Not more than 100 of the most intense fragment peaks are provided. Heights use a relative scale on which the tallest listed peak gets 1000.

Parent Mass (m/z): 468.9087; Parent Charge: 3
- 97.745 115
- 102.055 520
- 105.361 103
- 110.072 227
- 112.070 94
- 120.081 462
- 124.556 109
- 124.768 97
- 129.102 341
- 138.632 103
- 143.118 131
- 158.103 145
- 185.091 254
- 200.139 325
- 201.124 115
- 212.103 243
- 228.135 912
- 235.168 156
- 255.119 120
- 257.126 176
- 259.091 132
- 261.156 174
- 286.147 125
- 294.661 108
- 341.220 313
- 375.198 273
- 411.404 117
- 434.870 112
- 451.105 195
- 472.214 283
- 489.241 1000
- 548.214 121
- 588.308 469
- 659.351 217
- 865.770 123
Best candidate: INIFEEAVNNNK, 99%
Mods: none; Elemental formula: C61H97N17O21; Calculated mass: 1403.7045 Da; Precursor error: -0.2 ppm; Explained intensity: 66%; Neutral mass: 1403.704 Da
Fragment assignments:
y2: 261.156
y3: 375.198
y4: 489.241
y5: 588.308
y5(2+): 294.661
y6: 659.351
b2: 228.135
b3: 341.220
y1-H2O: 129.102
y4-NH3: 472.214
y5-NH3(2+): 286.147
a2: 200.139
int. EE: 259.091
immonium E: 102.055
immonium F: 120.081

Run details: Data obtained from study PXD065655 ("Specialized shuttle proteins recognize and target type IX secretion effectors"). Sample source (organism): Flavobacterium johnsoniae. Experimental condition: strain: CJ1827 (streptomycin-resistant derivative of ATCC 17061); material: cell lysate; medium: Casitone Yeast Extract (CYE); extract: anti-GFP co-immunoprecipitation after DSSO cross-linking. The sample was digested using trypsin. Measured on Q Exactive Plus. Multiply charged fragments may be listed at their singly charged m/z, since the data were charge-deconvoluted.